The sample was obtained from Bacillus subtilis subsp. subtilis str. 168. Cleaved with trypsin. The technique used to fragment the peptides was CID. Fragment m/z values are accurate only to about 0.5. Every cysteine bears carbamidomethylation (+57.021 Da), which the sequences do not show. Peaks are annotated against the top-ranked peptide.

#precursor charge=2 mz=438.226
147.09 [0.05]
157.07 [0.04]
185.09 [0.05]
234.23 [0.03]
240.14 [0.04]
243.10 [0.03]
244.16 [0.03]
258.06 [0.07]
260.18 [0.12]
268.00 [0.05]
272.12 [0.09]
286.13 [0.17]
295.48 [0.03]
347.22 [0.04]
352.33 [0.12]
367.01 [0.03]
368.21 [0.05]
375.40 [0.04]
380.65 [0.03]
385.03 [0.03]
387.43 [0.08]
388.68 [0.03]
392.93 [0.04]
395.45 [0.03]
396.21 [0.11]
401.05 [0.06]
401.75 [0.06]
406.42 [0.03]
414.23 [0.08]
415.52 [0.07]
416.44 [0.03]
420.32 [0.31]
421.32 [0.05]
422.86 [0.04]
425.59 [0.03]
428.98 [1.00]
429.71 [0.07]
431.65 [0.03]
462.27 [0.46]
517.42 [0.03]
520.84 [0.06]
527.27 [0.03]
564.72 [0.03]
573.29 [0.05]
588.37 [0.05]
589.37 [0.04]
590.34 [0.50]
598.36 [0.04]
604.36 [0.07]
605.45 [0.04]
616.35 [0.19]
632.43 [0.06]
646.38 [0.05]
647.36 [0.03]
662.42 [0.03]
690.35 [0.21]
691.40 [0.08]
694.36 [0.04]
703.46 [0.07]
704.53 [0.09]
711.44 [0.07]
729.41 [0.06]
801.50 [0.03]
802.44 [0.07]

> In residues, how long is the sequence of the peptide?
It contains 8 residues.

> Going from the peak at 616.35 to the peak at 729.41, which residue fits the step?
The residue mass of leucine or isoleucine (L/I) is 113.08, which matches the gap of 113.06.

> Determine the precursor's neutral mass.
Multiplying (m/z − 1.00728) by 2 gives a neutral mass of 874.437 Da.

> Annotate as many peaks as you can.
{"147.09": "y1", "260.18": "y2", "375.40": "y3", "462.27": "y4", "590.34": "y5", "703.46": "y6", "352.33": "y6^2+", "286.13": "b3", "414.23": "b4", "616.35": "b6", "729.41": "b7", "573.29": "y5-17", "396.21": "b4-18", "598.36": "b6-18", "711.44": "b7-18", "428.98": "p-18^2+"}

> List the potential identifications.
DGLQSDIK (0.99)

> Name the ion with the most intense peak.
m/z 428.98 is due to p-18^2+, that is, the whole peptide after loss of water.

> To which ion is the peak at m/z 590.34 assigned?
m/z 590.34 represents y5, namely the last 5 residues (QSDIK), charge 1+.